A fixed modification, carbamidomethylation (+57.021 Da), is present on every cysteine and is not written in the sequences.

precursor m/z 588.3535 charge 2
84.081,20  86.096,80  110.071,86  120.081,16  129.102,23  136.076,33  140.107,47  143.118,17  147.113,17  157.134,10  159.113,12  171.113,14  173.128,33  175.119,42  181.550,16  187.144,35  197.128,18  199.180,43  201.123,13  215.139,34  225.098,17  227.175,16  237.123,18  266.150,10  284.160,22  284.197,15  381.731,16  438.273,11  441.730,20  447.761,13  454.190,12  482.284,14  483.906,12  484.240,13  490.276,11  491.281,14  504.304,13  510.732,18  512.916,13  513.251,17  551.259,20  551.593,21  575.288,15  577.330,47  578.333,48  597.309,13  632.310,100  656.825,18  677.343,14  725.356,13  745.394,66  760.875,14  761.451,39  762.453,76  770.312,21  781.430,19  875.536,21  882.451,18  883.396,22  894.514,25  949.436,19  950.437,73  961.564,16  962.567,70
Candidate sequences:
- LTSIK[+56.0262]STTLR | 0.40
- anything else | 0.60
Assigned peaks: y1 +R 175.12, y5 577.33, y6 +K[+56.0262] 761.45, y8 +SI 961.56, b2 +LT 215.14, b2-H2O 197.13, b3-H2O 284.16, a2 187.14, immonium L/I 86.10

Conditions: Organisms in this study: Escherichia coli and Homo sapiens. Experimental condition: strain: A549; material: cells; treatment: no fixation; dose: 1 mM labeling reagent; time: 30 min labeling; medium: Ham's F-12K with 10% FBS. The peptides result from digestion with trypsin. Mass spectrometer Orbitrap Eclipse, fragmentation HCD.